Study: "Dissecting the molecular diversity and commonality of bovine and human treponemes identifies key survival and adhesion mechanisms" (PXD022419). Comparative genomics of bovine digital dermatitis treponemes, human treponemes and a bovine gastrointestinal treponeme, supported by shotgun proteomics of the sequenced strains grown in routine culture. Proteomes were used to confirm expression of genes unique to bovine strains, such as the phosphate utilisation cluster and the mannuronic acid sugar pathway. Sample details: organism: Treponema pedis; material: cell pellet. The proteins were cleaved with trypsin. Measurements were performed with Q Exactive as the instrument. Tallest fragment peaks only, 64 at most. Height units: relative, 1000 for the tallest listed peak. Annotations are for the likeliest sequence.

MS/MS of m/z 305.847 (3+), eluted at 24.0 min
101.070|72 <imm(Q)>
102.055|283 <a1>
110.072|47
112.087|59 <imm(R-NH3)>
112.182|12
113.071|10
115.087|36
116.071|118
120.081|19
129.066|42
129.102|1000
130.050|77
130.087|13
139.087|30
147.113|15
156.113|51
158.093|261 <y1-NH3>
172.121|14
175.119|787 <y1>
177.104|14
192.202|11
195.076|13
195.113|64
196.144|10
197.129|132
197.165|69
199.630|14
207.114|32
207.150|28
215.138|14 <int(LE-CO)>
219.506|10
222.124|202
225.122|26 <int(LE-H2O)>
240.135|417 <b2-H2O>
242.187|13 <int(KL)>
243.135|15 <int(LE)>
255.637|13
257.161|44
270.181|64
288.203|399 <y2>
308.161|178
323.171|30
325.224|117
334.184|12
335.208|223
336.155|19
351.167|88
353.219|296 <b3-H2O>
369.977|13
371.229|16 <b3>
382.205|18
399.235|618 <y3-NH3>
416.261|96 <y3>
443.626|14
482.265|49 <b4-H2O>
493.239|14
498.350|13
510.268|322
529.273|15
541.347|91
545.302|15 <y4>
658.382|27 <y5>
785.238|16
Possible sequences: {"EKLEQLR": 0.55, "KELEQLR": 0.30}
Precursor neutral mass: 914.519 Da